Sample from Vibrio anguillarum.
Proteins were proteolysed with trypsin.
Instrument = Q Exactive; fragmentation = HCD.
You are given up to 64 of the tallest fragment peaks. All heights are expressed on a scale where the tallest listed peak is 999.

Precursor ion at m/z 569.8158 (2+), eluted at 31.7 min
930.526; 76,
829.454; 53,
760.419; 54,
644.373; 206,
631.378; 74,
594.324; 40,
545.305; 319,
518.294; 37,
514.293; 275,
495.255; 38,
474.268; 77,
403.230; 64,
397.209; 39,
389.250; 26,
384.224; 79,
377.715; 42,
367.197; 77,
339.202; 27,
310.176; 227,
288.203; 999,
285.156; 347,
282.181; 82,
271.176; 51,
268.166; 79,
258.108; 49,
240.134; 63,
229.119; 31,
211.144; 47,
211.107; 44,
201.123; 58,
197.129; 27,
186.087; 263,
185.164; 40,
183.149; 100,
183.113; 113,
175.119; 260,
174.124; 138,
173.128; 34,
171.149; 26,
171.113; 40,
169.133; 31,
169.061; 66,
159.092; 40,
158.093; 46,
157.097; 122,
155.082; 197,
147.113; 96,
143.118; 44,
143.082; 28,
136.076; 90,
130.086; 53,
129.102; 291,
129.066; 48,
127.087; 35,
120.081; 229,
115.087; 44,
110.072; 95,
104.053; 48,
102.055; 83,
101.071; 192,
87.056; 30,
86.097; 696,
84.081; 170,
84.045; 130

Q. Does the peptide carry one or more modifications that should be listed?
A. Yes, this peptide has cyclisation to pyroglutamate on the N-terminus.

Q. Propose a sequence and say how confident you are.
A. [Gln->pyro-Glu]-QVVGQVAADIR (prob. 99%)

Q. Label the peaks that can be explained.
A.
m/z 84.05: a1
m/z 86.10: imm L/I
m/z 101.07: imm Q
m/z 115.09: int. AA-CO
m/z 129.10: int. VG-CO
m/z 143.08: int. AA
m/z 143.12: int. VA-CO
m/z 157.10: int. VG
m/z 158.09: y1-NH3
m/z 171.11: int. VA
m/z 175.12: y1
m/z 183.11: a2
m/z 186.09: int. GQ
m/z 201.12: int. DI-CO
m/z 211.11: b2
m/z 229.12: int. DI
m/z 258.11: int. AAD
m/z 271.18: y2-NH3
m/z 282.18: a3
m/z 285.16: int. VGQ
m/z 288.20: y2
m/z 310.18: b3
m/z 339.20: a4
m/z 367.20: b4
m/z 377.72: y7-H2O++
m/z 384.22: int. VVGQ
m/z 403.23: y3
m/z 474.27: y4
m/z 495.26: b5
m/z 514.29: y10++
m/z 545.31: y5
m/z 594.32: b6
m/z 644.37: y6
m/z 829.45: y8